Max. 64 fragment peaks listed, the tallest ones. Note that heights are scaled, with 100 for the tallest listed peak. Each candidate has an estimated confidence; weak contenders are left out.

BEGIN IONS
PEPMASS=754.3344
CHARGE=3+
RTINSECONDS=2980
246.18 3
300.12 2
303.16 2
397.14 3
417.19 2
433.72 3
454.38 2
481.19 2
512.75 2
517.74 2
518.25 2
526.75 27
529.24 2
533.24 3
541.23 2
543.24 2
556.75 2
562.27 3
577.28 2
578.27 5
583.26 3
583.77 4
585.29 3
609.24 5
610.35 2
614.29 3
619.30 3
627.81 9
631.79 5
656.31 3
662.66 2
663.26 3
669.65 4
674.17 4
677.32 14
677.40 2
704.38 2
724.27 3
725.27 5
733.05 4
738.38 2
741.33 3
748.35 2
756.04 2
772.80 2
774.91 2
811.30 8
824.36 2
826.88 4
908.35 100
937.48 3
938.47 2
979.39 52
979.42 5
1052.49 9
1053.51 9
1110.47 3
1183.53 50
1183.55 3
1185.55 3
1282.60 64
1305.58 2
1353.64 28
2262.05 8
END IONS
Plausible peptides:
  TALSHVEAGADMVAPSDMMDGR (prob. 0.90)
PTMs: none
Molecular formula: C91H149N27O34S3
Calculated mass: 2259.9922 Da
Share of listed intensity explained: 66%
Precursor neutral mass: 2259.981 Da
Order not shown by the fragments: T1-E7, A8-G9, M18-R22
Explained peaks: 300.12 (int(PSD)) | 433.72 (b9++) | 481.19 (y9-H2O++) | 517.74 (b11-H2O++) | 526.75 (b11++) | 583.26 (b12-H2O++) | 583.77 (b12-H2O++ isotope) | 609.24 (y5) | 677.32 (b14++) | 724.27 (y6) | 738.38 (b7) | 811.30 (y7) | 826.88 (b17++) | 908.35 (y8) | 937.48 (b10) | 979.39 (y9) | 979.42 (y19-H2O++) | 1052.49 (b11) | 1183.55 (b12) | 1282.60 (b13) | 1353.64 (b14)

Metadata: Peptides were produced with trypsin as the protease.